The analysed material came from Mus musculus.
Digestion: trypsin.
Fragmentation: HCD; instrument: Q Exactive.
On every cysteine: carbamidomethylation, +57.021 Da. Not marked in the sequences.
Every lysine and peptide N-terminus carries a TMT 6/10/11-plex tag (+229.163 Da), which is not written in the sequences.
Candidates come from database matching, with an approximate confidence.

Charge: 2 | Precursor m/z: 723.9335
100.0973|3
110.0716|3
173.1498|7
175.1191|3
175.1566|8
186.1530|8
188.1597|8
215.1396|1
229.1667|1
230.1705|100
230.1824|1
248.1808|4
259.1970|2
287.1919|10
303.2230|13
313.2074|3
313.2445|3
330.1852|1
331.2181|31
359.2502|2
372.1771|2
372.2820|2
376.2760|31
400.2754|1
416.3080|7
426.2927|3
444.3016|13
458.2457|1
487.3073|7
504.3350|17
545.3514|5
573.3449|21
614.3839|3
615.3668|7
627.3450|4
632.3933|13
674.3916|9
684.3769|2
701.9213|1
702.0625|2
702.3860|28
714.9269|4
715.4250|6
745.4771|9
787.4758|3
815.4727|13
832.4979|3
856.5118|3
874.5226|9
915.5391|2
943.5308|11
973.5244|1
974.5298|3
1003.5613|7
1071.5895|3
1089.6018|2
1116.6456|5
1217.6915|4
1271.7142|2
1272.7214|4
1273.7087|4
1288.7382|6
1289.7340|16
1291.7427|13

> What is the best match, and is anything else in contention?
TIEELQQK
Conf.: very high
Next best: none

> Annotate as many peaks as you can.
cleaved tag = 230.1705, a1 = 303.2230, b1 = 331.2181, y1-NH3 = 359.2502, int(IEE) = 372.1771, y1 = 376.2760, a2 = 416.3080, b2-H2O = 426.2927, b2 = 444.3016, y2-NH3 = 487.3073, y2 = 504.3350, a3 = 545.3514, b3 = 573.3449, y3-H2O = 614.3839, y3-NH3 = 615.3668, y3 = 632.3933, a4 = 674.3916, b4-H2O = 684.3769, b4 = 702.3860, prec-H2O++ = 714.9269, prec-NH3++ = 715.4250, y4 = 745.4771, a5 = 787.4758, b5 = 815.4727, y5-H2O = 856.5118, y5 = 874.5226, a6 = 915.5391, b6 = 943.5308, y6 = 1003.5613, b7 = 1071.5895, y7 = 1116.6456